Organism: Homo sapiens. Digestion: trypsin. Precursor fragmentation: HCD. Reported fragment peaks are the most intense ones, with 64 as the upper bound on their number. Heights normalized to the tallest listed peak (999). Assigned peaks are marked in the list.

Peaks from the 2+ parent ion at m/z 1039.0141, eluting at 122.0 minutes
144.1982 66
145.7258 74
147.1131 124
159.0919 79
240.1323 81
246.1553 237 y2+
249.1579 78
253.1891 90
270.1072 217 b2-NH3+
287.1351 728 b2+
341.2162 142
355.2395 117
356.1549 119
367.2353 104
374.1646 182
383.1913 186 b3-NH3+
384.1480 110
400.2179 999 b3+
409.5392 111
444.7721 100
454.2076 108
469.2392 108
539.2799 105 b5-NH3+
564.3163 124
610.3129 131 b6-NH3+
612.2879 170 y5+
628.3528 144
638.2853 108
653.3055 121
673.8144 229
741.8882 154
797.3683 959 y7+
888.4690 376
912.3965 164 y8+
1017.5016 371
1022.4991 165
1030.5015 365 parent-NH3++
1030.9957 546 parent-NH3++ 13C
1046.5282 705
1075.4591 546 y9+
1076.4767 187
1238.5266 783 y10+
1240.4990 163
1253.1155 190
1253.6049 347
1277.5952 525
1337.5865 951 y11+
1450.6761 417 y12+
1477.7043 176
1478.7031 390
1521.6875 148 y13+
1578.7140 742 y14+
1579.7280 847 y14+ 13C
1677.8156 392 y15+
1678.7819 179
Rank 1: [Carbamyl]-DKLVGAIVYYDGQHNDAR, confident, 99%
Molecular formula: C90H137N27O30
Monoisotopic mass: 2076.0025 Da
Error: +5.4 ppm
Backbone bonds with an ion: 12 of 17
From protein: Glycerol-3-phosphate dehydrogenase, mitochondrial (GPD2, P43304)
Residues: 210-227
Species: Homo sapiens
Measured neutral mass: 2076.014 Da